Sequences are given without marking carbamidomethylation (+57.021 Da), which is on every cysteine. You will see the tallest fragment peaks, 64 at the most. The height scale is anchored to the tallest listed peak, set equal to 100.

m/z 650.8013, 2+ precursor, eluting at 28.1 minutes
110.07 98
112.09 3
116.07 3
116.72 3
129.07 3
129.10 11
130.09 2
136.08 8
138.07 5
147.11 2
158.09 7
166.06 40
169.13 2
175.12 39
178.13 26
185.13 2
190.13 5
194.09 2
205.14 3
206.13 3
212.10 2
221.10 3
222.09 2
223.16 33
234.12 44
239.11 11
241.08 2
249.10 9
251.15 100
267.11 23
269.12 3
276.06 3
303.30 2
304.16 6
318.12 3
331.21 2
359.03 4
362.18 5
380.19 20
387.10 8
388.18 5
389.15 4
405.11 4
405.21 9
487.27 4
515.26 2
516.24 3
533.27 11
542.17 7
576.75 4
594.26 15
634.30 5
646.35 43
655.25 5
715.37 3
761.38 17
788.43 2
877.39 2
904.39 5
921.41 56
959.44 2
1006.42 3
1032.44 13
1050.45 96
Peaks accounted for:
m/z 175.12: y1 +R
m/z 304.16: y2 +E
m/z 405.21: y3 +T
m/z 533.27: y4 +Q
m/z 646.35: y5 +L
m/z 761.38: y6 +D
m/z 921.41: y7 +C
m/z 1050.45: y8 +E
m/z 594.26: y9++ +H
m/z 251.15: b2 +LH
m/z 380.19: b3 +E
m/z 655.25: b5 +CD
m/z 158.09: y1-NH3
m/z 388.18: y3-NH3
m/z 515.26: y4-H2O
m/z 516.24: y4-NH3
m/z 904.39: y7-NH3
m/z 1032.44: y8-H2O
m/z 362.18: b3-H2O
m/z 223.16: a2
m/z 239.11: int HE-CO
m/z 249.10: int HE-H2O
m/z 267.11: int HE
m/z 276.06: int CD
m/z 387.10: int ECD-H2O
m/z 389.15: int CDL
m/z 405.11: int ECD
m/z 542.17: int HECD
m/z 110.07: immonium H
m/z 112.09: immonium R-NH3
Putative IDs:
* LHECDLQTER | firm
Formula: C52H85N17O20S
Calculated monoisotopic mass: 1299.5877 Da
Intensity explained: 75%
Backbone bonds with an ion: 9 of 9
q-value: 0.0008
Source protein: SEC14-like 3 (S. cerevisiae) (Sec14l3, Q5SQ27)
Residues: 132-141
Observed mass: 1299.588 Da

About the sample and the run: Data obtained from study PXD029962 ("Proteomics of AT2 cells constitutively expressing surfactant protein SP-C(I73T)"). Sample origin: Mus musculus. Protease used: trypsin. Peptides were fragmented with HCD and the spectra were recorded on Q Exactive HF.